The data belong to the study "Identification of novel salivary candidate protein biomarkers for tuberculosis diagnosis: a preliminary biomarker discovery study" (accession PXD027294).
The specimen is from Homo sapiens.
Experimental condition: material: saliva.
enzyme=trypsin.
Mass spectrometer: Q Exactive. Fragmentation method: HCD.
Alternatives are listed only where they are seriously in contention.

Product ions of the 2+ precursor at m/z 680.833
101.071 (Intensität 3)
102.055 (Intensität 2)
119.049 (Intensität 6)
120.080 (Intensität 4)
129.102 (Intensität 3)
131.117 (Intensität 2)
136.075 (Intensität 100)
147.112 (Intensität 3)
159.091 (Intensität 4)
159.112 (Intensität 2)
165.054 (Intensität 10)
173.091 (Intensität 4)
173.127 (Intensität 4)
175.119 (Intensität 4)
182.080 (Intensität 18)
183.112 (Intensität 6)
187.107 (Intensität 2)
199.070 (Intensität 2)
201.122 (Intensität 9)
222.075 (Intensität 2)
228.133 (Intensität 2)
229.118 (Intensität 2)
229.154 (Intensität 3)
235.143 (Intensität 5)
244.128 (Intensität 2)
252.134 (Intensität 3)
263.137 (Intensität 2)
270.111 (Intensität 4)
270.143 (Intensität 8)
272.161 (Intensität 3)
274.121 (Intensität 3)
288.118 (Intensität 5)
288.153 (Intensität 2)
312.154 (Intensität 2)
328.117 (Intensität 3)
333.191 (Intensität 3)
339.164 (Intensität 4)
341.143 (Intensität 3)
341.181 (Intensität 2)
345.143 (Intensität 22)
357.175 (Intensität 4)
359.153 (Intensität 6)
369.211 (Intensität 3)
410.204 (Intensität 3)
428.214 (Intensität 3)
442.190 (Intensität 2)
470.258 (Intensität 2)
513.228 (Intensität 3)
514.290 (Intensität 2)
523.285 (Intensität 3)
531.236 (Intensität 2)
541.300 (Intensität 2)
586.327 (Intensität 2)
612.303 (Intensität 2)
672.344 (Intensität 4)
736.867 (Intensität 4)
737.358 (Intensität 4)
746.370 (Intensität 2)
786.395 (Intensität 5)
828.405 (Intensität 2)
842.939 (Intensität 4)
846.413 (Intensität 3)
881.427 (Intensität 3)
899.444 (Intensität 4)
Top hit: LSSVTAADTAVYY (high, 85%)
Modified residues: none
Explained intensity: 62%
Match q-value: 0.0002
Precursor neutral mass: 1359.651 Da
Residues whose order the peaks leave open: L1-S2, V4-T9, A10-V11
Matched peaks:
136.075: imm Y
159.112: internal SV-CO
173.091: internal TA
173.127: a_2
182.080: y_1
183.112: b_2-H2O
187.107: internal SV
201.122: b_2
235.143: internal VY-CO
244.128: internal TAA
263.137: internal VY
270.143: b_3-H2O
272.161: internal VTA
288.118: internal ADT
288.153: b_3
345.143: y_2
359.153: internal TAAD
369.211: b_4-H2O
470.258: b_5-H2O
541.300: b_6-H2O
828.405: b_9-H2O
846.413: b_9
899.444: b_10-H2O